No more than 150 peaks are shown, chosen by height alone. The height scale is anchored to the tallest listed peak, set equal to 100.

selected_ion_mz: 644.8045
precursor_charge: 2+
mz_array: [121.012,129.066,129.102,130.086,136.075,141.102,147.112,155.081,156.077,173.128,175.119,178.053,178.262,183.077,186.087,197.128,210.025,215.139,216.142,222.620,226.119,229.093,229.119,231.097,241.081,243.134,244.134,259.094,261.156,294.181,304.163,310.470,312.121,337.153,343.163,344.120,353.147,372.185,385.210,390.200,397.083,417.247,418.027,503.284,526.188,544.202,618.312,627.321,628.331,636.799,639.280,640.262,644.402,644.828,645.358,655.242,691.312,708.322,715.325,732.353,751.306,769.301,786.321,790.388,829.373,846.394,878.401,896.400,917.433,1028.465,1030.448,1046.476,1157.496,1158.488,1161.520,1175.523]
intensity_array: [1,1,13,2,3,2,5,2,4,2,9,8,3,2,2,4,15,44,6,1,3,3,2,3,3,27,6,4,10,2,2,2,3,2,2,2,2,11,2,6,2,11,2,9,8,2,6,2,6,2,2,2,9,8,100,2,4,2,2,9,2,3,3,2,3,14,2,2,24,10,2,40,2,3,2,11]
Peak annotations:
129.102	y1-H2O
130.086	y1-NH3
147.112	y1
186.087	internal AN
215.139	a2
216.142	a2 iso1
229.093	internal NN
229.119	internal DL
231.097	internal EE-CO
241.081	internal EE-H2O
243.134	b2
259.094	internal EE
261.156	y2
343.163	internal NDL
344.120	internal NND
372.185	y3-H2O
390.200	y3
503.284	y4
618.312	y5
715.325	y6-NH3
732.353	y6
769.301	b7-NH3
786.321	b7
829.373	y7-NH3
846.394	y7
917.433	y8
1028.465	b9
1046.476	y9
1157.496	y10-H2O
1158.488	y10-NH3
1175.523	y10
Possible peptides:
* LEEANNDLENK: confident, 99%
PTMs: none
Calculated mass: 1287.5943 Da
Mass error: +0.1 ppm
Share of listed intensity explained: 53%
Bond coverage: 10 of 10
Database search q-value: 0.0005
From protein: Keratin, type I cytoskeletal 9 (KRT9, P35527)
Position in protein: 174-184
Protein's organism: Homo sapiens
Measured neutral mass: 1287.594 Da

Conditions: Sampled organism(s): Mus musculus. Sample details: strain: EGFP-SSC cell line; material: spermatogonial stem cell lysate; treatment: H3S10ph peptide bait; time: 48 h differentiation co-culture; extract: biotin-streptavidin peptide pull-down, on-bead digest. Peptides were produced with trypsin as the protease. Mass spectrometer: Orbitrap Fusion Lumos. Fragment peaks have been charge-reduced to 1+ wherever their charge could be determined.